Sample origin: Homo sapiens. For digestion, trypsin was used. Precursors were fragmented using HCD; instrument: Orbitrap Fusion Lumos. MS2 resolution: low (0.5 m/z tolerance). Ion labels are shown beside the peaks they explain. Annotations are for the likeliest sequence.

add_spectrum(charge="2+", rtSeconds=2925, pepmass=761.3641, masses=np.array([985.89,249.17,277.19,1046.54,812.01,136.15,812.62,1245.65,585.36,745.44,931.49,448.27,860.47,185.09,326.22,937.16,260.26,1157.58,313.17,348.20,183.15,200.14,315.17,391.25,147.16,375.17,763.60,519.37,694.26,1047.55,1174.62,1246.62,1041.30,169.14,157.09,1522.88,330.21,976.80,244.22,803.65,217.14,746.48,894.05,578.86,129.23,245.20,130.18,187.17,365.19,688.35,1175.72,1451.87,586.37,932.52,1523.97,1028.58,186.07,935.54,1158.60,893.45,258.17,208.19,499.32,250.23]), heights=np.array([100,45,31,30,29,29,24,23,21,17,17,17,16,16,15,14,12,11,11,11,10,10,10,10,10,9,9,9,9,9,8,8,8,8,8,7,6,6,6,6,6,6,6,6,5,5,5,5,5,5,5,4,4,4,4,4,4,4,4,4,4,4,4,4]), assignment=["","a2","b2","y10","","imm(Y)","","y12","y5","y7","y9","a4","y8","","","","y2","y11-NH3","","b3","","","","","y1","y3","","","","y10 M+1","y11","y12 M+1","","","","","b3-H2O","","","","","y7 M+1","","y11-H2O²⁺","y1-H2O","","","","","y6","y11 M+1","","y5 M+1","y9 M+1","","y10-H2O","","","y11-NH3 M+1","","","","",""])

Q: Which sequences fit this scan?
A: LYAQDADGCPIDIK, probability 99%

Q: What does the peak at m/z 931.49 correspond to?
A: The ion y9 accounts for m/z 931.49: the last 9 residues (ADGCPIDIK), charge 1+.

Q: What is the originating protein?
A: Filamin-C (FLNC, Q14315), residues 704 to 717.

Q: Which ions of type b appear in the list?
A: b2 and b3.